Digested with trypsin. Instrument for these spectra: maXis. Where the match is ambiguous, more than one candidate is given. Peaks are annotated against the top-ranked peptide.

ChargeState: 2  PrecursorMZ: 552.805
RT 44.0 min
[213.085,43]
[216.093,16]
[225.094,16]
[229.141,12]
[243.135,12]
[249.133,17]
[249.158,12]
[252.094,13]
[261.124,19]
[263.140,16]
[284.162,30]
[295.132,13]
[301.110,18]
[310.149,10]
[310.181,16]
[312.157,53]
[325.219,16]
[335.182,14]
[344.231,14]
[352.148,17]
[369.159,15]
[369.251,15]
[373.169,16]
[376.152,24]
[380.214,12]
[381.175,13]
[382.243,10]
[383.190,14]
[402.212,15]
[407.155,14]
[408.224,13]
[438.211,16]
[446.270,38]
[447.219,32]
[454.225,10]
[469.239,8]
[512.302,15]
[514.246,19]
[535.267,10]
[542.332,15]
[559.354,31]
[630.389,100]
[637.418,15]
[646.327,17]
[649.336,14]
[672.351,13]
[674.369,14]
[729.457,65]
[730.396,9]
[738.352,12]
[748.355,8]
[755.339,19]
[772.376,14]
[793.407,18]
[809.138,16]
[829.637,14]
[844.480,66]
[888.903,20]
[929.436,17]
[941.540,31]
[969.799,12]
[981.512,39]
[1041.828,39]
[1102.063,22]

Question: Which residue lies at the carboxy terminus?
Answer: R, that is, arginine.

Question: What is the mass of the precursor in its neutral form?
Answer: 1103.595 Da, i.e. (m/z − 1.00728) × 2.

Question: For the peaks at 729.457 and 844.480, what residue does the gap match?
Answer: The spacing of 115.023 matches aspartate (D), whose residue mass is 115.027.

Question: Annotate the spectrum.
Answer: 446.270 y(4), 559.354 y(5), 630.389 y(6), 729.457 y(7), 844.480 y(8), 941.540 y(9), 261.124 b(2), 376.152 b(3), 542.332 y(5)-NH3, 312.157 int(PDV), 369.251 int(ALAL), 383.190 int(PDVA)

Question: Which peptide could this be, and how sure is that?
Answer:
1. YPDVALALSR (prob. 0.99)

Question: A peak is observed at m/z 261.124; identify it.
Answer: m/z: 261.124 | Ion: b(2) | Description: the first 2 residues (YP), charge 1+

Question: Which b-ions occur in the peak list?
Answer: b2 and b3.

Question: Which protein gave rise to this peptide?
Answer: DNA ligase 1 (LIG1, Q42572), residues 474 to 483; it is shared, with other genes numbering 4.